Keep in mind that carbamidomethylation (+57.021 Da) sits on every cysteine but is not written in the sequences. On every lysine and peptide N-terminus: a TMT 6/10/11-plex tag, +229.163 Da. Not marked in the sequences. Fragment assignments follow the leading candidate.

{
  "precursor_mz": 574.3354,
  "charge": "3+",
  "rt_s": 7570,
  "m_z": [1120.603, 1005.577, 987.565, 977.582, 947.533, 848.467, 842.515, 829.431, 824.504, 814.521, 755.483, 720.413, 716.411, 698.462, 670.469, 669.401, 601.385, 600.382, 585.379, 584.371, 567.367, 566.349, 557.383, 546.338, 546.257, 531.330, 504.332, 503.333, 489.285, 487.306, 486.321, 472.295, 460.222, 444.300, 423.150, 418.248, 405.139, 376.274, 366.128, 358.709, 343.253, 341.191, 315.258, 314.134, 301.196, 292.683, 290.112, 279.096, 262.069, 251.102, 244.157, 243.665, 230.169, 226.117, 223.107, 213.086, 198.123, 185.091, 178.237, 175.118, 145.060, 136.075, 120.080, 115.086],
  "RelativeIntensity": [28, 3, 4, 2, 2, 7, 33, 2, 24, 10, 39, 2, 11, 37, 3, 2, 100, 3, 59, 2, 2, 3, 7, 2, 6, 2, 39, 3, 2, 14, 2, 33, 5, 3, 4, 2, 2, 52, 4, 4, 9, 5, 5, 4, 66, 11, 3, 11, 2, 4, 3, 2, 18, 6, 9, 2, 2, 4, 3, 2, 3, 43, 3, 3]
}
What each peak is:
376.27 → y1 +K
504.33 → y2 +Q
601.39 → y3 +P
301.20 → y3^2
716.41 → y4 +D
358.71 → y4^2
343.25 → b1 +I
472.30 → b2 +E
585.38 → b3 +L
698.46 → b4 +L
755.48 → b5 +G
842.52 → b6 +S
1005.58 → b7 +Y
1120.60 → b8 +D
486.32 → y2-18
487.31 → y2-17
244.16 → y2-17^2
292.68 → y3-17^2
567.37 → b3-18
824.50 → b6-18
987.57 → b7-18
315.26 → a1
444.30 → a2
557.38 → a3
670.47 → a4
814.52 → a6
977.58 → a7
145.06 → GS internal
185.09 → DP-28 internal
198.12 → PQ-28 internal
213.09 → DP internal
223.11 → SY-28 internal
226.12 → PQ internal
251.10 → SY internal
279.10 → YD internal
366.13 → SYD internal
423.15 → GSYD internal
136.08 → imm. Y
230.17 → intact tag
Best hit: IELLGSYDPQK [0.99]
Modifications: only the fixed ones | Elemental formula: C73[13C]8H131N15[15N]2O23 | Calculated monoisotopic mass: 1719.9813 Da | Share of listed intensity explained: 91% | Bond coverage: 10 of 10 | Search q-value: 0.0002 | Stretches of unproven order: none

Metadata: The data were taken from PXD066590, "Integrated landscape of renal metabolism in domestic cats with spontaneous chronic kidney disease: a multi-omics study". The sample was obtained from Felis catus. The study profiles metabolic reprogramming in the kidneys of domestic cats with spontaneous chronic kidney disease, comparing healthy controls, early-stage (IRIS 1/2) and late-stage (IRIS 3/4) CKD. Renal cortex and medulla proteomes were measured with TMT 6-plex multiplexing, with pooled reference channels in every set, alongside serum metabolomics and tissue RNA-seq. The proteins had been digested by trypsin. The mass spectrometer used for acquisition was Orbitrap Fusion Lumos.